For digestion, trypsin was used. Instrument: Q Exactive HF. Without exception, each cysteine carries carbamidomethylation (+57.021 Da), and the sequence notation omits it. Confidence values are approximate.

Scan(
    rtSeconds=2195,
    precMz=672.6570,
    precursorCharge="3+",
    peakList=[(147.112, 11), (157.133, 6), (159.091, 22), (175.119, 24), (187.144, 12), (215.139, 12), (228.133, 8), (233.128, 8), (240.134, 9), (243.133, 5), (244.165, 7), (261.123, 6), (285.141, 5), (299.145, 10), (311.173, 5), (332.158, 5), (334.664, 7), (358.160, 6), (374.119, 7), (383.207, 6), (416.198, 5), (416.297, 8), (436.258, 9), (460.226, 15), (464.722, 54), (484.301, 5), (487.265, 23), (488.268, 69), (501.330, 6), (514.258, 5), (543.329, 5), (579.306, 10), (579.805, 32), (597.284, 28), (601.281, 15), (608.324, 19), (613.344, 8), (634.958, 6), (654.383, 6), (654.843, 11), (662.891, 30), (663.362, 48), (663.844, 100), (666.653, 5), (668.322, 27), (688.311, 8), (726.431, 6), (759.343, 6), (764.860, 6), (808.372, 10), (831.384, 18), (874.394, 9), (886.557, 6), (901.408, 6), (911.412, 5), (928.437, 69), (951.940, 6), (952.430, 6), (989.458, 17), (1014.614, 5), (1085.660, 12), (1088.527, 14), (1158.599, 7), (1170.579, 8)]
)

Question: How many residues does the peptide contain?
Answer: A total of 17 residues.

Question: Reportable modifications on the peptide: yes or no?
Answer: None to report.

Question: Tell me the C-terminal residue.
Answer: Arginine (R).

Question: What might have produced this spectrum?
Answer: LTWSKDEEVPYAHNGNR
Estimated probability: 99%

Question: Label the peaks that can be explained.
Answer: 159.091 immonium W; 175.119 y1; 187.144 a2; 215.139 b2; 233.128 PY-CO internal; 261.123 PY internal; 299.145 y5^2+; 332.158 PYA internal; 334.664 y6^2+; 358.160 EEV internal; 374.119 DEE internal; 383.207 b3-H2O; 416.198 y7^2+; 460.226 y4; 464.722 y8^2+; 514.258 y9^2+; 597.284 y5; 601.281 y15^3+; 634.958 y16^3+; 666.653 precursor-H2O^3+; 668.322 y6; 764.860 y13^2+; 808.372 y14^2+; 831.384 y7; 901.408 y15^2+; 911.412 y8-NH3; 928.437 y8; 951.940 y16^2+; 989.458 b8; 1088.527 b9